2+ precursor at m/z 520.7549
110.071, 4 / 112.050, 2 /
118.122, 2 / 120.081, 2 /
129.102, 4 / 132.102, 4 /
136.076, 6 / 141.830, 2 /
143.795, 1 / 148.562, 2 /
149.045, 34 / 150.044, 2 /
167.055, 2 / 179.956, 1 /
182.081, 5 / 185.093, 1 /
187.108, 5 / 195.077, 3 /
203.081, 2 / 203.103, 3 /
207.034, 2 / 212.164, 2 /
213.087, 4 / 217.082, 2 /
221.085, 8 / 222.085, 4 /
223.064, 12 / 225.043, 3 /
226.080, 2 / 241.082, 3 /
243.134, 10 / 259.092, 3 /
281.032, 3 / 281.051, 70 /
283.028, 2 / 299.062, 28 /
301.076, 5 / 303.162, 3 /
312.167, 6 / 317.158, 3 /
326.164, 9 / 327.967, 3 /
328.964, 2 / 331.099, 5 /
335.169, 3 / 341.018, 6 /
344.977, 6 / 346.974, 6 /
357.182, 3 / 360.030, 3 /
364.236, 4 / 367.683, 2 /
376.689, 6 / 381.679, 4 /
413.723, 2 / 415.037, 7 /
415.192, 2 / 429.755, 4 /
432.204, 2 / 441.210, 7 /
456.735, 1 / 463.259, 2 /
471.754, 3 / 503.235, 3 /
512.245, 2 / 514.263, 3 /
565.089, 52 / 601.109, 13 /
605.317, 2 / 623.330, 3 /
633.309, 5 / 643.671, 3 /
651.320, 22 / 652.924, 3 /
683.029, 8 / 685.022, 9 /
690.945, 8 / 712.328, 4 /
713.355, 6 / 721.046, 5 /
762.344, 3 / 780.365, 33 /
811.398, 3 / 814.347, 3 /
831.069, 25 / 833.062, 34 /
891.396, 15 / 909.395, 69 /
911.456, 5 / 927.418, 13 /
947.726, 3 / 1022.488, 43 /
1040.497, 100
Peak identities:
- y1, 132.10
- y7, 911.46
- b2, 259.09
- b3, 415.19
- b4, 514.26
- b5, 651.32
- b5^2, 326.16
- b6, 780.37
- b7, 909.40
- y2-H2O, 243.13
- b2-H2O, 241.08
- b5-H2O, 633.31
- b5-H2O^2, 317.16
- b6-H2O, 762.34
- b6-H2O^2, 381.68
- b7-H2O, 891.40
- a5, 623.33
- precursor-NH3^2, 512.25
- precursor, 1040.50
- Imm-H, 110.07
Peptide call: EERVHEEL [0.99]
Mods: none; Elemental formula: C43H69N13O17; Mass error: +1.7 ppm; Bonds covered: 7 of 7; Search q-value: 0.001; Protein match: Peptidyl-prolyl cis-trans isomerase FKBP10 (FKBP10, Q96AY3); Residues: 575-582; Organism: Homo sapiens; Observed mass: 1039.495 Da

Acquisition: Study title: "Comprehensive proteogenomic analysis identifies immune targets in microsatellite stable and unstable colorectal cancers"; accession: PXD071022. Sample organism: Homo sapiens. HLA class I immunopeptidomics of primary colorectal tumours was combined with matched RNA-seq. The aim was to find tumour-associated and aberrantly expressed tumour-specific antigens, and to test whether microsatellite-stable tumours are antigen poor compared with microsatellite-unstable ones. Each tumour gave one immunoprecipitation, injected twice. Recorded for this sample: material: primary tumor tissue (large intestine); clinical group: colorectal adenocarcinoma; extract: HLA class I peptides (W6/32 immunoprecipitation). These peptides were analyzed without prior protease digestion. Instrument = Orbitrap Ascend.